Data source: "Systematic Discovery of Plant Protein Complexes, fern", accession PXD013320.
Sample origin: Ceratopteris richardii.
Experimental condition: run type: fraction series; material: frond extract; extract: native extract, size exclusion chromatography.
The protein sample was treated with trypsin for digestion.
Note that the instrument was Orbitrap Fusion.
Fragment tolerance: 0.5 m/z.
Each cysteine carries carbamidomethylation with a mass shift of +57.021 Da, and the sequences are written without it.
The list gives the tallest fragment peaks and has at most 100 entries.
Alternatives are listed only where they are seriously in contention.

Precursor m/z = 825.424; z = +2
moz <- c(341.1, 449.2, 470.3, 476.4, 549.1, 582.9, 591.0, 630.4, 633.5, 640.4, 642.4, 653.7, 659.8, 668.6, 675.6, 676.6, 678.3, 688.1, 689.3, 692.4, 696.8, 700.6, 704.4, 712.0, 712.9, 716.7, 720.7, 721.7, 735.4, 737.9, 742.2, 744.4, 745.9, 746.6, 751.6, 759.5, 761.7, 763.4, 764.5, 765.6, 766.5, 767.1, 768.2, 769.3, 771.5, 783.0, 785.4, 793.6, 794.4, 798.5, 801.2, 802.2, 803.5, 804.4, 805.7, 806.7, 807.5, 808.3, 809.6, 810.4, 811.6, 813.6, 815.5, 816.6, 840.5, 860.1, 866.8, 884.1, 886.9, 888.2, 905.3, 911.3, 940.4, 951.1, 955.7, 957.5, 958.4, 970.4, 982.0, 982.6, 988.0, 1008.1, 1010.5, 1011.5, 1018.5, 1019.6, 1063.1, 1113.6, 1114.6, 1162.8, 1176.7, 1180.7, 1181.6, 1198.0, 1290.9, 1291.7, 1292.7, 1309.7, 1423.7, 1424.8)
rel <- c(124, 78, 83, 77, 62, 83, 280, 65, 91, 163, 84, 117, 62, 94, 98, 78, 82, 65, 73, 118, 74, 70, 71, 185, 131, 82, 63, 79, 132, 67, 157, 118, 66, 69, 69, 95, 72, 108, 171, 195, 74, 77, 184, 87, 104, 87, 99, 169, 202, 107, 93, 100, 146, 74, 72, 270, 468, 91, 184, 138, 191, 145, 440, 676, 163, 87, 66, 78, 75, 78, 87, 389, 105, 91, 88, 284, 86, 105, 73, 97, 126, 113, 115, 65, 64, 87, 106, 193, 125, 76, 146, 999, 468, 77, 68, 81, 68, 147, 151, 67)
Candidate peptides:
* IINEPTAASLSYGADK (99%)
Elemental formula: C72H116N18O26; Theoretical neutral mass: 1648.8308 Da; Cleavages seen: 7 of 15; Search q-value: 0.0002; Order not fixed by the main ion series: P5-T6, S9-L10, S11-K16
Peak assignments: 470.3: b4, 591.0: y12²⁺, 640.4: y6, 735.4: y7-H2O, 793.6: b8-NH3, 816.6: precursor-H2O²⁺, 840.5: y8, 911.3: y9, 982.6: y10, 1180.7: y12, 1181.6: y12 13C, 1291.7: y13-H2O, 1309.7: y13, 1423.7: y14, 1424.8: y14 13C